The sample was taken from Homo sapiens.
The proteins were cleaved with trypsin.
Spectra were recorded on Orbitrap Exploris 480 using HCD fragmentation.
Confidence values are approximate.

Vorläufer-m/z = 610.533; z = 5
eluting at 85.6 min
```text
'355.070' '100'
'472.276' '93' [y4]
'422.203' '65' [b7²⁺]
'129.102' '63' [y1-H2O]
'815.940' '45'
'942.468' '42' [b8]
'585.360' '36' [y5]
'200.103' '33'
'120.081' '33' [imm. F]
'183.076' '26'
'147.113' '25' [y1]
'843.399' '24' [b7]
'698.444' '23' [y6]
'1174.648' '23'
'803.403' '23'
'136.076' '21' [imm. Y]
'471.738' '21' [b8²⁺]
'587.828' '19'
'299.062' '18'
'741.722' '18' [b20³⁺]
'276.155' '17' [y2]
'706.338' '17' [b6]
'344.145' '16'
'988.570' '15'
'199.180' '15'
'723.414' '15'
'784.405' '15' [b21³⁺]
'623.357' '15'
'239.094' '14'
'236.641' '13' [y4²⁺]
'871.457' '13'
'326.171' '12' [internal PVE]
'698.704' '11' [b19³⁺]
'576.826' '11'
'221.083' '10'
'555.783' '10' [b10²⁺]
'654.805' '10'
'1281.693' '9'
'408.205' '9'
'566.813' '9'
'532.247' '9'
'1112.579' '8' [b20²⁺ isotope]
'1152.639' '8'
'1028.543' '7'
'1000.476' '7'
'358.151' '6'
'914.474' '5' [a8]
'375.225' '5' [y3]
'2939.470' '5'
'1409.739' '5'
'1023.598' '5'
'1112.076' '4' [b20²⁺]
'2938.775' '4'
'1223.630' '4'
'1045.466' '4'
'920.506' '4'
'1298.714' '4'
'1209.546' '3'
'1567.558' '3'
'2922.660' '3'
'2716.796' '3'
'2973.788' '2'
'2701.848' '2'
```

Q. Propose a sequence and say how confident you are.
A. KGYEEVHVPALKPKPFGSEEQLLPVEK, probability 0.99

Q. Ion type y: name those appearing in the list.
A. y1, y2, y3, y4, y5 and y6.